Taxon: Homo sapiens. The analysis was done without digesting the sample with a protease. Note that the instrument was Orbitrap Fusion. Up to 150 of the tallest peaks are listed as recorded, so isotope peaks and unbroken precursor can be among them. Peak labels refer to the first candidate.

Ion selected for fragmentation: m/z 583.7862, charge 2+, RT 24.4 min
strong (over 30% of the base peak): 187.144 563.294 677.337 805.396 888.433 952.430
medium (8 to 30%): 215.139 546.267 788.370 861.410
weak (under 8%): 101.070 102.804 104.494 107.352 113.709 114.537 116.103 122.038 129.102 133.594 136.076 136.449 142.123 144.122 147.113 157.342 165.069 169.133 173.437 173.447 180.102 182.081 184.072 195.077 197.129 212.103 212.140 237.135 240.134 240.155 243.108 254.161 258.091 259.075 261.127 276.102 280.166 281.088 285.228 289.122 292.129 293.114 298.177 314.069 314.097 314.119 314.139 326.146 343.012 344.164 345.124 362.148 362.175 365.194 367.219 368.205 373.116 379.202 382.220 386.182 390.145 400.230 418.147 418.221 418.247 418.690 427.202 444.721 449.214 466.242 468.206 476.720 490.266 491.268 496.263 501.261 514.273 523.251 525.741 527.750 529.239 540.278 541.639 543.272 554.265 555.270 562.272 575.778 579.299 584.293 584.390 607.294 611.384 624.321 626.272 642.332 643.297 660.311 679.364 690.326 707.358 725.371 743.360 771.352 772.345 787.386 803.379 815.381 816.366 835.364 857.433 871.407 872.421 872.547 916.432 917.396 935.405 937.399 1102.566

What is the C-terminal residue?
Y (tyrosine).

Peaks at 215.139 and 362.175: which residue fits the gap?
The gap comes to 147.036. The residue that fits is methionine (M) with oxidation, residue mass 147.035.

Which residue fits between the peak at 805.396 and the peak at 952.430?
With a residue mass of 147.035, methionine (M) with oxidation matches the gap of 147.034.

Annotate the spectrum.
y7-CH4SO+ 888.433
y4+ 563.294
a2+ 187.144
y6+ 805.396
y7+ 952.430
y5+ 677.337
y6-NH3+ 788.370
b2+ 215.139
y4-NH3+ 546.267
int M[Oxidation]Q 276.102
y5-NH3+ 660.311
immonium Q 101.070
y7-NH3+ 935.405
int M[Oxidation]QN 390.145
y2-H2O+ 292.129
b3+ 362.175
y3-NH3+ 449.214
immonium Y 136.076
int QNPR 496.263
int PR 254.161
y3+ 466.242
y2-NH3+ 293.114
y7-CH4SO++ 444.721
int NP 212.103
y1+ 182.081
b7+ 857.433
b2-H2O+ 197.129
y7-NH3++ 468.206
b3-CH4SO+ 298.177
b5-CH4SO+ 540.278
int PRQ 382.220
int QN 243.108
int NPR 368.205
y7++ 476.720
int IM[Oxidation] 261.127
b3-H2O+ 344.164

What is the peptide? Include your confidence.
1. TIM[Oxidation]QNPRQY [near certain]

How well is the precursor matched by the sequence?
A theoretical m/z of 583.7848 puts the error at +2.4 ppm.